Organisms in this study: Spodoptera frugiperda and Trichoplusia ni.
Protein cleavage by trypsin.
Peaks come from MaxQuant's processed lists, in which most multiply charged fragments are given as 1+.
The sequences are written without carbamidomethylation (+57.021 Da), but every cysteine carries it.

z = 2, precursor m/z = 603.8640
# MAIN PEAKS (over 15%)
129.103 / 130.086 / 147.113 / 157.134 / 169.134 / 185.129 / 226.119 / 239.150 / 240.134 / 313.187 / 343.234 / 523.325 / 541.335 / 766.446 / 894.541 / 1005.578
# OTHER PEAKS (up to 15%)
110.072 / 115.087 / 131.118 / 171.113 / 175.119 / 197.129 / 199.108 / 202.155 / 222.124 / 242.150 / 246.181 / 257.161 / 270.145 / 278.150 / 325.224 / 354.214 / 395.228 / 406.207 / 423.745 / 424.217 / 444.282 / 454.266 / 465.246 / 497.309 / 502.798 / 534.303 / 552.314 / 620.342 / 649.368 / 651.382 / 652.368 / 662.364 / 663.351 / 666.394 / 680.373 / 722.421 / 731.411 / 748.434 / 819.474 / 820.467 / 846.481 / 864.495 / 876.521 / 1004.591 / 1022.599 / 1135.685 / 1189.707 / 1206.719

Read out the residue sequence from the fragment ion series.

A precursor at m/z 603.8640 with charge 2+ means a neutral mass of 1205.713 Da.

y-ion ladder, read starting at the C-terminus, from H2O plus a proton (19.018):
y1 147.113: +128.095 = K
y2 246.181: +99.068 = V
y3 343.234: +97.053 = P
y4 444.282: +101.048 = T
y5 541.335: +97.053 = P
y7 766.446: +225.111 = tentatively P + Q, order unknown
y8 894.541: +128.095 = K
y9 1022.599: +128.058 = Q
y10 1135.685: +113.086 = L/I
Interval from the last y ion to the full peptide (MH+): 71.04 = A

The b series is read from the N-terminus and starts from a proton (1.007):
b2 185.129: +184.122 = tentatively A + L/I, order unknown
b3 313.187: +128.058 = Q
b? 666.394: +353.207 = an unread stretch
b? 864.495: +198.101 = tentatively P + T, order unknown
The gap from the last b ion to the whole peptide (MH+, less water) is 324.22, which corresponds to an unread stretch

Together the steps give ALQK{225.111}PTPVK, with each open stretch written as its mass. L stands for leucine or isoleucine, which have the same mass.

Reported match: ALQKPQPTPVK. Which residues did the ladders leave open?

The gap of 225.111 is PQ, calculated 225.111.
The peptide's calculated mass is 1205.713 Da.

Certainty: 0.99
Ion assignments: 129.103 -> y1-H2O, 130.086 -> y1-NH3, 147.113 -> y1, 157.134 -> a2, 169.134 -> PV-CO internal, 171.113 -> PT-CO internal, 185.129 -> b2, 197.129 -> PV internal, 199.108 -> PT internal, 226.119 -> PQ internal, 242.150 -> LQ internal, 246.181 -> y2, 257.161 -> QK internal, 313.187 -> b3, 325.224 -> y3-H2O, 343.234 -> y3, 354.214 -> QKP internal, 395.228 -> PTPV internal, 423.745 -> b8-H2O^2+, 424.217 -> PQPT internal, 444.282 -> y4, 502.798 -> y9-H2O^2+, 523.325 -> y5-H2O, 541.335 -> y5, 620.342 -> PQPTPV internal, 649.368 -> b6-NH3, 651.382 -> y6-H2O, 652.368 -> y6-NH3, 666.394 -> b6, 748.434 -> y7-H2O, 766.446 -> y7, 846.481 -> b8-H2O, 864.495 -> b8, 894.541 -> y8, 1004.591 -> y9-H2O, 1005.578 -> y9-NH3, 1022.599 -> y9, 1135.685 -> y10, 1206.719 -> prec